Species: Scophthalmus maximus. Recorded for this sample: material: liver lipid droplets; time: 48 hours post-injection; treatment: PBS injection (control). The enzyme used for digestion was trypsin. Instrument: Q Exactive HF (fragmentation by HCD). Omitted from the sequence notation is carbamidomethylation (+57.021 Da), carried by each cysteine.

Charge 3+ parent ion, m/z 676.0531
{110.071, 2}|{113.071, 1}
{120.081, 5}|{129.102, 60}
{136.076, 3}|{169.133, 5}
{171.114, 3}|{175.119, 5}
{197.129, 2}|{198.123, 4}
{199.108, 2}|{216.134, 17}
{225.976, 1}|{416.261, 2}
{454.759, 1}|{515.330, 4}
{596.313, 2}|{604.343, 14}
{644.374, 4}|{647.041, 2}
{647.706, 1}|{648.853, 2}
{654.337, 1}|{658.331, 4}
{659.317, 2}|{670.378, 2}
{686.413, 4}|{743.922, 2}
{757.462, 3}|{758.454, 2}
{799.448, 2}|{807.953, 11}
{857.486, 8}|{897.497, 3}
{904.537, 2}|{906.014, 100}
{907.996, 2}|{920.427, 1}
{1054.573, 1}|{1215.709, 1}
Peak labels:
m/z 120.081: Imm-F
m/z 169.133: int. PV-CO
m/z 175.119: y1
m/z 197.129: int. PV
m/z 198.123: b2-H2O
m/z 199.108: b2-NH3
m/z 216.134: b2
m/z 416.261: y3
m/z 515.330: y4
m/z 596.313: int. PVQDR
m/z 604.343: y15^3+
m/z 644.374: y5
m/z 647.041: y16^3+
m/z 670.378: precursor-NH3^3+
m/z 686.413: y11^2+
m/z 743.922: y12^2+
m/z 757.462: y6
m/z 807.953: y13^2+
m/z 857.486: y14^2+
m/z 897.497: y15-NH3^2+
m/z 906.014: y15^2+
m/z 1215.709: y10
Top candidate: SKPVQDRPTLFLEVIQR
Confidence in the match: secure
Modifications: none
Formula: C91H152N26O26
Monoisotopic mass: 2025.1371 Da
Explained intensity: 69%
Bonds covered: 12 of 16
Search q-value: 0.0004
Peptide ends: one end was not made by the enzyme
Order not shown by the fragments: P8-F11, I15-Q16